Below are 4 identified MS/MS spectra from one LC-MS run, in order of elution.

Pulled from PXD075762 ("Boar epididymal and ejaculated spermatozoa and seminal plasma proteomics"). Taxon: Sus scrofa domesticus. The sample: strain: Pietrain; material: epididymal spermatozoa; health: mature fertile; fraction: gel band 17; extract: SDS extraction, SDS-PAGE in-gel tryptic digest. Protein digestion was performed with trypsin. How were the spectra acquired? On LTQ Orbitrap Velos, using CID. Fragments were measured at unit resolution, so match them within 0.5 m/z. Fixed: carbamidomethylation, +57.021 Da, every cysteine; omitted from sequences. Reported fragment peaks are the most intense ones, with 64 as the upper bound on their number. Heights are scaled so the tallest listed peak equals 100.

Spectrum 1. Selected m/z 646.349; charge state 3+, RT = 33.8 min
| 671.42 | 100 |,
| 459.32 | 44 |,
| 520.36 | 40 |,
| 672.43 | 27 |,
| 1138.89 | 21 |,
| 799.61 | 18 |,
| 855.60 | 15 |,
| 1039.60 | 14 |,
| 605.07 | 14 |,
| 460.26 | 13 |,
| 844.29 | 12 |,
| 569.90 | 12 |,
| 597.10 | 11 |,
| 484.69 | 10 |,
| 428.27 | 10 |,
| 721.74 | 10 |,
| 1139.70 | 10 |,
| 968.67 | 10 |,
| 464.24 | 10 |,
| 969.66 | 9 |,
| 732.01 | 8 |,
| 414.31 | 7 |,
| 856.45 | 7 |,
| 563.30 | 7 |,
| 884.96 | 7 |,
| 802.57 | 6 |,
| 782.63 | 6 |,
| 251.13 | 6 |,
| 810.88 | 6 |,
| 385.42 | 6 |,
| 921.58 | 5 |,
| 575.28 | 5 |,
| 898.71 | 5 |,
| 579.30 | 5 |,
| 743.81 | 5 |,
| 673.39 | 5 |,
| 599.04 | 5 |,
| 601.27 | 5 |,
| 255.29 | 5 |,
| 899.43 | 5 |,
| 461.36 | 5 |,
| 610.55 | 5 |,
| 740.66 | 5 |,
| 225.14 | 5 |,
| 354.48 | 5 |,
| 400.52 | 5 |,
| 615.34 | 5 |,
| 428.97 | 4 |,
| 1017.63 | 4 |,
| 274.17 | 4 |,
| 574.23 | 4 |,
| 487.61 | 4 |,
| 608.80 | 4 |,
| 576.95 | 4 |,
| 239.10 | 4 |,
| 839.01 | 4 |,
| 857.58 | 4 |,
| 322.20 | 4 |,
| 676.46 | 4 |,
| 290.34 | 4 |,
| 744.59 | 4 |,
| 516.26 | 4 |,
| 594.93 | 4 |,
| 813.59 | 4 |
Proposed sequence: (ac)-AHAERTFIAVKPDGVQR
Match confidence: 99%
Explained intensity: 60%
Assignments: b2+ = 251.13, b3+ = 322.20, b7++ = 428.27, y4+ = 459.32, y4+ 13C = 460.26, b8++ = 484.69, b9++ = 520.36, b10++ = 569.90, y6+ = 671.42, y6+ 13C = 672.43, y7+ = 799.61, y15++ = 844.29, b7+ = 855.60, b7+ 13C = 856.45, y8+ = 898.71, b8+ = 968.67, b9+ = 1039.60, b10+ = 1138.89, b10+ 13C = 1139.70

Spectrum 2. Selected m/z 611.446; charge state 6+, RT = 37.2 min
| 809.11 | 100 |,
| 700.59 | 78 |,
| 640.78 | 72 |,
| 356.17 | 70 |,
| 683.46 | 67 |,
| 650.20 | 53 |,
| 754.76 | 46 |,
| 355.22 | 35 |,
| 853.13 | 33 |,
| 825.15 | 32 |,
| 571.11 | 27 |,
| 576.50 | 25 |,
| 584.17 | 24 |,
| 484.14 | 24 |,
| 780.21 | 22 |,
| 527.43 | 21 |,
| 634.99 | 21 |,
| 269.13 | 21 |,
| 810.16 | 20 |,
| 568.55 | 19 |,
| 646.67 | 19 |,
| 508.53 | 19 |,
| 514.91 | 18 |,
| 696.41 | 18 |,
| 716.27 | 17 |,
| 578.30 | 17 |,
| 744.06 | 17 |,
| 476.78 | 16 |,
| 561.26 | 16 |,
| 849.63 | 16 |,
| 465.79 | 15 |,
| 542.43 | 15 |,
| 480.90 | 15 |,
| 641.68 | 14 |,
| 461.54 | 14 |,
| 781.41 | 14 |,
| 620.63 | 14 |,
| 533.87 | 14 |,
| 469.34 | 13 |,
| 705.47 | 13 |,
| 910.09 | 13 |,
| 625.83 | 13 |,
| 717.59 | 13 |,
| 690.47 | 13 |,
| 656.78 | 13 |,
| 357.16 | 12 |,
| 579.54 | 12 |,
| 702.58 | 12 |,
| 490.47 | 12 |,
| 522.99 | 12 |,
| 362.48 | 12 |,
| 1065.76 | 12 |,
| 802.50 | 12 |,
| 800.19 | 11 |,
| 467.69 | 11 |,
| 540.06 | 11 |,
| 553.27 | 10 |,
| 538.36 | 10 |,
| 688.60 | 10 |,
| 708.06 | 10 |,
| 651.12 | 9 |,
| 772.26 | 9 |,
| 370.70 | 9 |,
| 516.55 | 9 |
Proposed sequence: GLAEGDHGFHVHQFGDNTQGCTSAGPHFNPESKK
Match confidence: 90%
Explained intensity: 33%
Protein: Superoxide dismutase [Cu-Zn] (SOD1, P04178)
Assignments: y9++ = 542.43, b18+++ = 640.78, y12++ = 650.20, b19+++ = 683.46, y13++ = 700.59, b20+++ or y6+ = 702.58, y15++ = 809.11, y7+ = 849.63, b16++ = 853.13, b17++ = 910.09

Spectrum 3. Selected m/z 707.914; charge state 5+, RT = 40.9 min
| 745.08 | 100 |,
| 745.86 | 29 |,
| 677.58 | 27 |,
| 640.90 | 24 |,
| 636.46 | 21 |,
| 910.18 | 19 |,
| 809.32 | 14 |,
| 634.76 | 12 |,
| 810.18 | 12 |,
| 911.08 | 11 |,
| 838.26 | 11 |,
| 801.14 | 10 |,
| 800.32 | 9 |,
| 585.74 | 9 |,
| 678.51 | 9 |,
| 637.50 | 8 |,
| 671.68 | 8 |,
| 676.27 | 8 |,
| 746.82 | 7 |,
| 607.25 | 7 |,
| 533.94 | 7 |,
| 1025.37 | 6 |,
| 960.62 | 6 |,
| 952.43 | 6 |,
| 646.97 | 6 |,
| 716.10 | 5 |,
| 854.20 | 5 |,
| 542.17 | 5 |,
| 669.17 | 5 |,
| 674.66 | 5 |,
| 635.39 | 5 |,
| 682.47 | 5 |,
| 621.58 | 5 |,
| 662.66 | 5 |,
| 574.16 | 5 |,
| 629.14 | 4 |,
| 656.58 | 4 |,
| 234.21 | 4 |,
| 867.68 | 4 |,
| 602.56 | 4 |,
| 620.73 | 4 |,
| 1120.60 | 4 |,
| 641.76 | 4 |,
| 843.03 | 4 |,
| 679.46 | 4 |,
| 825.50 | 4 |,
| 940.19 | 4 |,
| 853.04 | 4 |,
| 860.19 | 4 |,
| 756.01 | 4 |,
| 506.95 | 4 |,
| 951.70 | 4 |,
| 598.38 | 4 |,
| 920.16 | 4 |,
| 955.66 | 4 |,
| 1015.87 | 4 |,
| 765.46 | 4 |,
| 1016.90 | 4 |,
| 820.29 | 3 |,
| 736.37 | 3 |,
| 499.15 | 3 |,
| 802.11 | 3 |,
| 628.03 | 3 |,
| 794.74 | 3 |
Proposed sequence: GLAEGDHGFHVHQFGDNTQGCTSAGPHFNPESK
Match confidence: 90%
Explained intensity: 39%
Protein: Superoxide dismutase [Cu-Zn] (SOD1, P04178)
Assignments: y2+ = 234.21, y5+ = 574.16, y11++ = 585.74, y12++ = 636.46, b18+++ = 640.90, y14++ = 745.08, y15++ = 809.32, b16++ = 853.04, b17++ = 910.18, b18++ = 960.62, b11+ = 1120.60

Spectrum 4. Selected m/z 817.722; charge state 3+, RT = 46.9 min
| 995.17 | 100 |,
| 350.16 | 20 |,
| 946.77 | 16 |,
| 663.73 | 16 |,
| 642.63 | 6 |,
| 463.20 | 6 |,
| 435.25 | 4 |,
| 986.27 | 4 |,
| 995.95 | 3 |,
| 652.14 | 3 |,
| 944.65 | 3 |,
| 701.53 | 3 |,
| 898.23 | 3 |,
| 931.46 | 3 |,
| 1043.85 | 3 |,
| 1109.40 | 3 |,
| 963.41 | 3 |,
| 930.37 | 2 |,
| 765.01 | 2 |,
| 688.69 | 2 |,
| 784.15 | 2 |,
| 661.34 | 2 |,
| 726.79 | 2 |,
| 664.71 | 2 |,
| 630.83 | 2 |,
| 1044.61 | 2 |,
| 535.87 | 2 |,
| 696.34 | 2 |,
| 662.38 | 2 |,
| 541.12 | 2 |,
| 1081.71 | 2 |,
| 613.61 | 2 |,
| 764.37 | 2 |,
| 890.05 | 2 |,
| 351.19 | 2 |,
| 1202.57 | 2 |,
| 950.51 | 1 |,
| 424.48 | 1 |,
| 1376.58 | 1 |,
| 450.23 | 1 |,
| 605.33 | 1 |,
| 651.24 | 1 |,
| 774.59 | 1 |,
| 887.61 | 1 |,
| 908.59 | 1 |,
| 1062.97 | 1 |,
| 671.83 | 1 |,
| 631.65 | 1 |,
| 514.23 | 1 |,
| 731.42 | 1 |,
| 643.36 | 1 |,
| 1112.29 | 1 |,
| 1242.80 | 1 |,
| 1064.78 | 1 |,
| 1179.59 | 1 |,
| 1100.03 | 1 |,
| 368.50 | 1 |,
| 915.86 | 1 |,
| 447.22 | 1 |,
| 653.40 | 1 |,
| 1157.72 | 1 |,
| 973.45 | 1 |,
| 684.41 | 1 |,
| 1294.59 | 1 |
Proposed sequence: SFDIPPPPM(ox)DEKHPYYSSISK
Match confidence: 99%
Explained intensity: 64%
Assignments: b3+ = 350.16, b3+ 13C = 351.19, a4+ = 435.25, b4+ = 463.20, y17+++ = 663.73, y18+++ = 701.53, y15++ = 898.23, y8+ = 944.65, y16++ = 946.77, y17++ = 995.17